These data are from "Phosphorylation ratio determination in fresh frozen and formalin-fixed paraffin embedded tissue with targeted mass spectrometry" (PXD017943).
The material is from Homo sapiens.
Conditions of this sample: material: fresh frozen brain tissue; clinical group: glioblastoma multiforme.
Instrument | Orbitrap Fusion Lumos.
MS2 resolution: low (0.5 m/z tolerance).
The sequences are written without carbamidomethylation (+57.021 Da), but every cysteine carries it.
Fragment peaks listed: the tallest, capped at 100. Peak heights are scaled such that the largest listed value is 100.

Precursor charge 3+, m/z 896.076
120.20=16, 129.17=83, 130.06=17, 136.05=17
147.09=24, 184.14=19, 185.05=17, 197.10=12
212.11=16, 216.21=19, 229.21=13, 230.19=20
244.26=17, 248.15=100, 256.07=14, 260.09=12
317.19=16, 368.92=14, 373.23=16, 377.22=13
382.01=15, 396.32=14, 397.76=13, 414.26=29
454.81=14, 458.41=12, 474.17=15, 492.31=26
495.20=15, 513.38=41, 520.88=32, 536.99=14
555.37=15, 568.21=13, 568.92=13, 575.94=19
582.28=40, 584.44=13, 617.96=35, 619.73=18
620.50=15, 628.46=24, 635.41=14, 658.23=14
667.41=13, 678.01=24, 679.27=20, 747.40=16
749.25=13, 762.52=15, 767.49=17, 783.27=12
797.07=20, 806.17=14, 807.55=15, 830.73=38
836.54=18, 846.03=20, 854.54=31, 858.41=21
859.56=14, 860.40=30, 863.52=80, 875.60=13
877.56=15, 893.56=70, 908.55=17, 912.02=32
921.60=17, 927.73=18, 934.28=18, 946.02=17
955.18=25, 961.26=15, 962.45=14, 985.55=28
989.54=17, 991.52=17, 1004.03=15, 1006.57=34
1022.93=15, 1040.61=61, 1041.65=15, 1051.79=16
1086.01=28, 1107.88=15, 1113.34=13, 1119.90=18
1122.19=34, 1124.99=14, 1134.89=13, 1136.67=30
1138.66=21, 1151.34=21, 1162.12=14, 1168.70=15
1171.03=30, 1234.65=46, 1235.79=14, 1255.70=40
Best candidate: KLGDVS[+79.9663]PTQIDVSQFGS[+79.9663]FKEDTK - 0.98
Chemical formula: C111H178N28O45P2; Source protein: Microtubule-associated protein 1B (MAP1B, P46821); Location: 1496-1518; Residues the ladder does not order: K1-D4, P7-Q9, I10-D11, S13-Q14, G16-S17, F18-K19, E20-D21
Annotation: 248.15: y2; 129.17: y1-H2O; 863.52: prec-H3PO4 3+; 893.56: y8-H3PO4; 1040.61: y9-H3PO4; 1234.65: b11; 513.38: b5; 1255.70: y11-H3PO4; 617.96: b11 2+; 1006.57: b9; 520.88: y9-H3PO4 2+; 1136.67: b11-H3PO4; 1171.03: b21-H3PO4 2+; 414.26: b4; 492.31: y4; 147.09: y1; 1138.66: y9; 230.19: y2-H2O; 836.54: y7-H3PO4; 989.54: b9-NH3; 767.49: y6; 908.55: b9-H3PO4; 991.52: y8; 120.20: imm. F; 1168.70: y10-H3PO4; 1041.65: y9-H3PO4 M+1; 1004.03: y17 2+; 1235.79: b11 M+1; 454.81: b9-H3PO4 2+; 396.32: b4-H2O; 667.41: b12 2+; 568.92: b11-H3PO4 2+